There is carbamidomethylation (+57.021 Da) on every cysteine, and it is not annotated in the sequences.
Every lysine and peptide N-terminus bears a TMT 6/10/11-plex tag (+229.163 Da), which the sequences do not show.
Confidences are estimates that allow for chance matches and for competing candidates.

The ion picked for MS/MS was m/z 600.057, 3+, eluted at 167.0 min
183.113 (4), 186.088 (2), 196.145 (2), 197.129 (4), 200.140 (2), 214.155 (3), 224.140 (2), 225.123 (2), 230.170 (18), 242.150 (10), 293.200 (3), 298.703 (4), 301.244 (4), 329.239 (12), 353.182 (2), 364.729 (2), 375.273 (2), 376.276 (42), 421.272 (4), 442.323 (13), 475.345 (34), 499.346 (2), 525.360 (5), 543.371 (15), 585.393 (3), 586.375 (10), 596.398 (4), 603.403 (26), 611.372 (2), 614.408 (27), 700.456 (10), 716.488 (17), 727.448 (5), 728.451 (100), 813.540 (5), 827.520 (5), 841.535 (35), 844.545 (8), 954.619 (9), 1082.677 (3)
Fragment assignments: 376.276 -> y1 +K; 475.345 -> y2 +V; 603.403 -> y3 +Q; 716.488 -> y4 +L; 844.545 -> y5 +Q; 329.239 -> b1 +V; 442.323 -> b2 +I; 543.371 -> b3 +T; 614.408 -> b4 +A; 728.451 -> b5 +N; 841.535 -> b6 +I; 954.619 -> b7 +L; 1082.677 -> b8 +Q; 585.393 -> y3-H2O; 586.375 -> y3-NH3; 827.520 -> y5-NH3; 525.360 -> b3-H2O; 596.398 -> b4-H2O; 301.244 -> a1; 700.456 -> a5; 813.540 -> a6; 186.088 -> int(AN); 214.155 -> int(LQ-CO); 242.150 -> int(LQ); 230.170 -> cleaved tag
Sequences that fit:
* VITANILQLQVK, confident, 99%
Elemental formula: C77[13C]8H150N18[15N]2O21
Calculated mass: 1797.1494 Da
Share of listed intensity explained: 91%
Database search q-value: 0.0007
Protein match: BPI fold-containing family B member 1 (BPIFB1, Q8TDL5)
Protein positions: 89-100
Observed mass: 1797.149 Da

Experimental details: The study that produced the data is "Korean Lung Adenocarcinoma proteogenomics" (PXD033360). Species sampled: Homo sapiens. The peptides result from digestion with trypsin. Recorded with HCD fragmentation (instrument: Q Exactive).